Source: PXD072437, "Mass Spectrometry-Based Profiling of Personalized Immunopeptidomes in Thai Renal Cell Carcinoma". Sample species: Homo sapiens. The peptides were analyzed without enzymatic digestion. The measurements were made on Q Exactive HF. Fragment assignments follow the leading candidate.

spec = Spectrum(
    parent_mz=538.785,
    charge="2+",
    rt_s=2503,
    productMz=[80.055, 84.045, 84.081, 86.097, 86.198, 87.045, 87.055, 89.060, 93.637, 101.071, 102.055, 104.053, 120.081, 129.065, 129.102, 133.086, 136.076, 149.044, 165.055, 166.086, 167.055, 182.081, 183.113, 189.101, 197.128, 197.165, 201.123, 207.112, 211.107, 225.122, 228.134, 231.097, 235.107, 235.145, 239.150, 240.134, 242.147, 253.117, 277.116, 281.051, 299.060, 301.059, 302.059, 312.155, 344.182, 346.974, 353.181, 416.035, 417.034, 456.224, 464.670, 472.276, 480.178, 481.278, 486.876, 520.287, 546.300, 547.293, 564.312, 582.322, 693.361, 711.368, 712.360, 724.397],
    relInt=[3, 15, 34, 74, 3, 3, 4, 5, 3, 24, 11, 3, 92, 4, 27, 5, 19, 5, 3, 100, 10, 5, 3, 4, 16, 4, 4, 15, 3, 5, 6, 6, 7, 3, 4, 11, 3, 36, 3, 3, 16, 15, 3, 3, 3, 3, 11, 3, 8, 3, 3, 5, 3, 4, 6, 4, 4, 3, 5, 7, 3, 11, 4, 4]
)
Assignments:
- 166.086: y1
- 253.117: y2
- 225.122: b2
- 353.181: b3
- 481.278: b4
- 582.322: b5
- 711.368: b6
- 235.107: y2-18
- 207.112: b2-18
- 564.312: b5-18
- 693.361: b6-18
- 84.045: a1
- 197.128: a2
- 183.113: int. IS-18
- 201.123: int. IS
- 231.097: int. TE
- 242.147: int. IQ
- 344.182: int. TEI
- 472.276: int. KTEI
- 84.081: K-17 immonium
- 86.097: L/I immonium
- 101.071: Q immonium
- 102.055: E immonium
- 120.081: F immonium
Best hit: [Gln->pyro-Glu]-QIQKTEISF
Confidence: confident
PTMs: cyclisation to pyroglutamate on the N-terminus | Intensity explained: 69% | Cleavages seen: 7 of 8 | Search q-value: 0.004 | Neutral mass: 1075.555 Da | Stretches of unproven order: Q1-I2